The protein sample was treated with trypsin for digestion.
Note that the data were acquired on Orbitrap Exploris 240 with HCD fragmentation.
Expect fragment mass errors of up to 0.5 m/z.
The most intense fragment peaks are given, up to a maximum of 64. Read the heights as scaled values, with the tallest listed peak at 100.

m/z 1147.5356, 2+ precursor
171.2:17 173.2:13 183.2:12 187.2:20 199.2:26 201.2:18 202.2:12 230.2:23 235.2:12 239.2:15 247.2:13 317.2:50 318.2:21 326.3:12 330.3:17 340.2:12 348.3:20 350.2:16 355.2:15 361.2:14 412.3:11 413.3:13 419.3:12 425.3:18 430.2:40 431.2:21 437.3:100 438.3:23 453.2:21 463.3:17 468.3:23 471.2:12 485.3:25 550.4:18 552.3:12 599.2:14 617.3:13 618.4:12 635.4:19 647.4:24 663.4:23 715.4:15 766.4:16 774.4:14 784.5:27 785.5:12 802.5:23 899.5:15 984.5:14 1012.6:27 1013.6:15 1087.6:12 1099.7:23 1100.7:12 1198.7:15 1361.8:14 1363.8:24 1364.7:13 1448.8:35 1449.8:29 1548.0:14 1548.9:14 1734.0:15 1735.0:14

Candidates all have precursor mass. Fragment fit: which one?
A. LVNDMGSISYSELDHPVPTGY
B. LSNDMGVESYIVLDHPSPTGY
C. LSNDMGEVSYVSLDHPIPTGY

C, namely LSNDMGEVSYVSLDHPIPTGY.

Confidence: near certain, 99%
Interpreted peaks:
y4: 437.3
b4: 430.2
y13: 1448.8
y13+i: 1449.8
y7: 784.5
y9: 1012.6
y6: 647.4
y10: 1099.7
y4+i: 438.3
b2: 201.2
y5: 550.4
y7-18: 766.4
y2: 239.2
y11: 1198.7
y8: 899.5
y9+i: 1013.6
y16: 1734.0
y14: 1548.0
y16+i: 1735.0
y12: 1361.8
y14+i: 1548.9
y14^2: 774.4
a2: 173.2
b4-17: 413.3
b6: 618.4
y4-18: 419.3
y10+i: 1100.7
y3: 340.2
y7+i: 785.5
b2-18: 183.2
b4-18: 412.3